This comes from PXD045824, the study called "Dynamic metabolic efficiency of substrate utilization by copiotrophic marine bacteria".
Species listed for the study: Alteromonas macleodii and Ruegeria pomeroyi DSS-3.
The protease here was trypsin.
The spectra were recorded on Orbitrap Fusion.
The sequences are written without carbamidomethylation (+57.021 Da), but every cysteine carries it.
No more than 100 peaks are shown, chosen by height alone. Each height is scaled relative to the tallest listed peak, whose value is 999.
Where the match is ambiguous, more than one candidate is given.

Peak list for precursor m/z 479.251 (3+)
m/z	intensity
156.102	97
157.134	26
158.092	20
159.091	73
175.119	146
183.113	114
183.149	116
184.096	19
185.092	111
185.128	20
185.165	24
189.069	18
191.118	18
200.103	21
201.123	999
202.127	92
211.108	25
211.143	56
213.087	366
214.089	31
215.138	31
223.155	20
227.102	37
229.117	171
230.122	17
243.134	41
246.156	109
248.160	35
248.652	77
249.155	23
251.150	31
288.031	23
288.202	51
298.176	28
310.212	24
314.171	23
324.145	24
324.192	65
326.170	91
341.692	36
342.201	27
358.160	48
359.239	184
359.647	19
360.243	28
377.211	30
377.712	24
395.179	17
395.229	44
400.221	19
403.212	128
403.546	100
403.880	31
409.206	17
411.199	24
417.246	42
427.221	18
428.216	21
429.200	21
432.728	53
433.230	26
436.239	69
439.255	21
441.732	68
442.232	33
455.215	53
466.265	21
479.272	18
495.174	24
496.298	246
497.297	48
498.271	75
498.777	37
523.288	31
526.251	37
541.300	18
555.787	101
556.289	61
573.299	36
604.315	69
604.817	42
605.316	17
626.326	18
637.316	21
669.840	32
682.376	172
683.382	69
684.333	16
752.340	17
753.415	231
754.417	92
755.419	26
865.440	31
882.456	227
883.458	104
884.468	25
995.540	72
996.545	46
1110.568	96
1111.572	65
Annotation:
175.119,y1 +R
246.156,y2 +A
359.239,y3 +I
496.298,y4 +H
248.652,y4 2+
682.376,y5 +W
341.692,y5 2+
753.415,y6 +A
377.211,y6 2+
882.456,y7 +E
441.732,y7 2+
995.540,y8 +I
498.271,y8 2+
1110.568,y9 +D
555.787,y9 2+
604.315,y10 2+ +P
403.212,y10 3+
229.117,b2 +DI
326.170,b3 +P
158.092,y1-NH3
432.728,y7-H2O 2+
211.108,b2-H2O
201.123,a2
298.176,a3
157.134,internal IA-CO
183.149,internal IP-CO
185.092,internal PD-CO
185.128,internal IA
211.143,internal IP
213.087,internal PD
215.138,internal IE-CO
223.155,internal HI-CO
243.134,internal IE
251.150,internal HI
314.171,internal IEA
324.145,internal WH
358.160,internal DIE
395.179,internal AWH
429.200,internal DIEA
439.255,internal IPDI
455.215,internal PDIE
526.251,internal PDIEA
159.091,immonium W
202.127,a2 M+1
214.089,internal PD M+1
230.122,b2 M+1
249.155,y4 2+ M+1
360.243,y3 M+1
377.712,y6 2+ M+1
403.546,y10 3+ M+1
403.880,y10 3+ M+2
433.230,y7-H2O 2+ M+1
442.232,y7 2+ M+1
497.297,y4 M+1
498.777,y8 2+ M+1
556.289,y9 2+ M+1
604.817,y10 2+ M+1
605.316,y10 2+ M+2
683.382,y5 M+1
754.417,y6 M+1
755.419,y6 M+2
883.458,y7 M+1
884.468,y7 M+2
996.545,y8 M+1
1111.572,y9 M+1
Proposed sequence: DIPDIEAWHIAR
Reliability: 90%
Runners-up: nothing close
Mods: none
Monoisotopic mass: 1434.7256 Da
Explained intensity: 83%
Cleavages seen: 10 of 11
Source protein: Nickel uptake substrate-specific transmembrane region (SPO2058, Q5LRR7)
Residues: 110-121
Measured neutral mass: 1434.731 Da
Order taken from the database: D1-I2